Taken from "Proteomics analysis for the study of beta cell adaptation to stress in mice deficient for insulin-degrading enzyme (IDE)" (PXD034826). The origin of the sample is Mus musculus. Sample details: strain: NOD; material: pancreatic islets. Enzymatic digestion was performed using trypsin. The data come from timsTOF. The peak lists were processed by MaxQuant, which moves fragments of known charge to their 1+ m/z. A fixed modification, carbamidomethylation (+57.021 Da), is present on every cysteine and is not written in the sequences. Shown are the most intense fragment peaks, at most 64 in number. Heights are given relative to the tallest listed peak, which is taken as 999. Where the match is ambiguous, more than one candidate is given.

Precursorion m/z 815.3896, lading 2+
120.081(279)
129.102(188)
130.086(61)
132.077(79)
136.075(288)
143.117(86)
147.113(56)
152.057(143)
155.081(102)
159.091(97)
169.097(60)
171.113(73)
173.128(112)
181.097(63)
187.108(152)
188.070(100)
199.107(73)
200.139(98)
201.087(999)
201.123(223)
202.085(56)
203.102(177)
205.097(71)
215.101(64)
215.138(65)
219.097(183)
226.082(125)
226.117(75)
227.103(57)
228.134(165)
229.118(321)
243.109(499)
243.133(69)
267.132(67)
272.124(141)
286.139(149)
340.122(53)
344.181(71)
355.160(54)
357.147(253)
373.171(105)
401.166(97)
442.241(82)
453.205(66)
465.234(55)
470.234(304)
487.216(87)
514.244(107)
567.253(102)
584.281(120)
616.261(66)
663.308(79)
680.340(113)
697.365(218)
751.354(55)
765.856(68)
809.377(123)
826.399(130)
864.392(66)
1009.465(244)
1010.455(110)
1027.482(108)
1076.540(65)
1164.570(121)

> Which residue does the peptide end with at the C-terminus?
Alanine, symbol A.

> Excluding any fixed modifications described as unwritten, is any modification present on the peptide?
Negative.

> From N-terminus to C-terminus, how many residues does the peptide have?
A total of 15 residues.

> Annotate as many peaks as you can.
y_2-18 = 201.09; b_2 = 243.11; internal VE = 229.12; b_4 = 470.23; b_3 = 357.15; b_9-18 = 1009.47; internal SL = 201.12; b_6 = 697.37; y_2 = 219.10; internal NI = 228.13; internal DV-28 = 187.11; internal LGD = 286.14; internal GDV = 272.12; b_7 = 826.40; b_2-17 = 226.08; b_7-17 = 809.38; b_5 = 584.28; b_6-17 = 680.34; internal SL-28 = 173.13; b_9-17 = 1010.46; b_9 = 1027.48; internal SLGD = 373.17; b_5-17 = 567.25; internal NI-28 = 200.14; internal GDVE = 401.17; internal LG-28 = 143.12; a_4 = 442.24; internal LG = 171.11; internal LE = 243.13; b_4-17 = 453.21; internal LE-28 = 215.14; internal DV = 215.10; b_3-17 = 340.12

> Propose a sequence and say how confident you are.
NQNINLENSLGDVEA
Certainty: 99%
Alternative assignments: -

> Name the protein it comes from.
Keratin, type I cytoskeletal 18 (Krt18, P05784), residues 308 to 322.